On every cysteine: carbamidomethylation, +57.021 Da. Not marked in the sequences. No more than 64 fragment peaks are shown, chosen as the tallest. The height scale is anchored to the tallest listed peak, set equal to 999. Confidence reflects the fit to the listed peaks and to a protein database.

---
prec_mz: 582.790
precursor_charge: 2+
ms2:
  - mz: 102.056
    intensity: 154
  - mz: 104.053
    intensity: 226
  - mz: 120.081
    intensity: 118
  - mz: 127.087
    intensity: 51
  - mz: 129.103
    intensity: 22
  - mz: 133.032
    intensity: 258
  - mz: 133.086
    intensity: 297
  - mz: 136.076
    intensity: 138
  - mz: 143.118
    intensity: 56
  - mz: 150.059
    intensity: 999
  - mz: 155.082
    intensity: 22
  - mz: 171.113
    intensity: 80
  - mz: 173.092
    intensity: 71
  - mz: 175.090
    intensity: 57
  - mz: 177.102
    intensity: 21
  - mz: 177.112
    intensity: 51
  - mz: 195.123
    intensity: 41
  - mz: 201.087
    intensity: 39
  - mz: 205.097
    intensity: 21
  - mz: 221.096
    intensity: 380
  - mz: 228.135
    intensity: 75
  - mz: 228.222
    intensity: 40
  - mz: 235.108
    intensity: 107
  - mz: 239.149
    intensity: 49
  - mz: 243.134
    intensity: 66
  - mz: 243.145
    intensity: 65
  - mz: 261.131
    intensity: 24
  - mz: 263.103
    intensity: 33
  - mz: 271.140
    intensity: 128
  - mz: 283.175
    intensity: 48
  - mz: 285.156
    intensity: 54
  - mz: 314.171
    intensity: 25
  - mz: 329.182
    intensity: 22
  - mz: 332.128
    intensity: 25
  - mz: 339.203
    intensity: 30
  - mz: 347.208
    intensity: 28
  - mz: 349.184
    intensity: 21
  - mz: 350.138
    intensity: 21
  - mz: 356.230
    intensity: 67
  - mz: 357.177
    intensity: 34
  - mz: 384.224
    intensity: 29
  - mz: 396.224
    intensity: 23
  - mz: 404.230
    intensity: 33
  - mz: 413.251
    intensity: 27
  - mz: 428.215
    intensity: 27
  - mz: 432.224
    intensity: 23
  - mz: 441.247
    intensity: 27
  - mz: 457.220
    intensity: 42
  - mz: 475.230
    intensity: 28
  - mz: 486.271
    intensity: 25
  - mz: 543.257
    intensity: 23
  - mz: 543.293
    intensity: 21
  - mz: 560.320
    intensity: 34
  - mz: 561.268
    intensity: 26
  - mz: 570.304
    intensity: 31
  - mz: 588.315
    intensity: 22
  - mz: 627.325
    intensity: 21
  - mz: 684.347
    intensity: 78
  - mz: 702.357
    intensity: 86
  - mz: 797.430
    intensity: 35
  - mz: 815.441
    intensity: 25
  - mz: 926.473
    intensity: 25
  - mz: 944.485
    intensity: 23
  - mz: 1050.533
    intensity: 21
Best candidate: IGGGVGFGGLEAM
Posterior probability: 99%
Modifications: none; Calculated mass: 1163.5645 Da; Matched intensity: 65%; From protein: Myelin expression factor 2 (Myef2, Q8C854); Protein positions: 368-380; Taxon: Mus musculus; Measured neutral mass: 1163.565 Da; Termini: one end was not made by the enzyme
Assigned peaks: 102.056 immonium E; 104.053 immonium M; 120.081 immonium F; 143.118 a2; 150.059 y1; 171.113 b2; 173.092 internal EA-CO; 177.102 internal GF-CO; 201.087 internal EA; 205.097 internal GF; 221.096 y2; 228.135 b3; 243.134 internal LE; 271.140 internal GGGV; 285.156 b4; 314.171 internal LEA; 332.128 y3-H2O; 350.138 y3; 356.230 a5; 357.177 internal GGLE; 384.224 b5; 413.251 a6; 441.247 b6; 560.320 a7; 570.304 b7-H2O; 588.315 b7; 627.325 b8-H2O; 684.347 b9-H2O; 702.357 b9; 797.430 b10-H2O; 815.441 b10; 926.473 b11-H2O; 944.485 b11

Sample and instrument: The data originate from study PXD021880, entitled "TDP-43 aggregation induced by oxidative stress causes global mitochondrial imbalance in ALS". Species of origin: Mus musculus. Enzyme: trypsin. Run on Q Exactive HF. Fragment peaks have been charge-reduced to 1+ wherever their charge could be determined.